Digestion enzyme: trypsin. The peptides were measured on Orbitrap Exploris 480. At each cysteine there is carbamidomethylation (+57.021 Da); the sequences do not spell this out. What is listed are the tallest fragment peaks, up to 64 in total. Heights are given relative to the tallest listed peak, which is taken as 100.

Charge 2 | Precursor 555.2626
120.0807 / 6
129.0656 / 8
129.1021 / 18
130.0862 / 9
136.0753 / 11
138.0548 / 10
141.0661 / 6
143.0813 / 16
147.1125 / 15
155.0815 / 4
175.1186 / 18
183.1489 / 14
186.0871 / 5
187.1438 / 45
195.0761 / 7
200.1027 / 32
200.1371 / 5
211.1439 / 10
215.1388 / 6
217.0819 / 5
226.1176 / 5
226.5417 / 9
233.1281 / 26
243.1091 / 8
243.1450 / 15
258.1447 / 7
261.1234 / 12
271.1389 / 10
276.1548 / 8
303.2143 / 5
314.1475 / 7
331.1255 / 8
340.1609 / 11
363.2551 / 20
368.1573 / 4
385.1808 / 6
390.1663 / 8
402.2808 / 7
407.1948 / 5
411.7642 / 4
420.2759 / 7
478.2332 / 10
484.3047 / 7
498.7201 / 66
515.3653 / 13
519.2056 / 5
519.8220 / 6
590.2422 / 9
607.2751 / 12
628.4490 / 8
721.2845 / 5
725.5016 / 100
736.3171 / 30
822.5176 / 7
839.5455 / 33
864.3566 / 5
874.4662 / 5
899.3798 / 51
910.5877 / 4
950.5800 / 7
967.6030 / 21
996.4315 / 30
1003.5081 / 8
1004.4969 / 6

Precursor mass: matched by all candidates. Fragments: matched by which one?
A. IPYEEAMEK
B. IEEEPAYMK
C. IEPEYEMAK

Candidate A. Matched fragment ions of the b and y series: 10 for A, 3 for B and 4 for C.

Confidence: very high, 99%
Annotation:
ion	m/z
y1 +K	147.1125
y2 +E	276.1548
y3 +M	407.1948
y4 +A	478.2332
y5 +E	607.2751
y6 +E	736.3171
y7 +Y	899.3798
y8 +P	996.4315
y8²⁺	498.7201
b2 +IP	211.1439
y1-H2O	129.1021
y1-NH3	130.0862
y2-H2O	258.1447
y3-NH3	390.1663
y5-NH3	590.2422
a2	183.1489
internal PYEE	519.2056
internal PYEEAM	721.2845
imm. Y	136.0753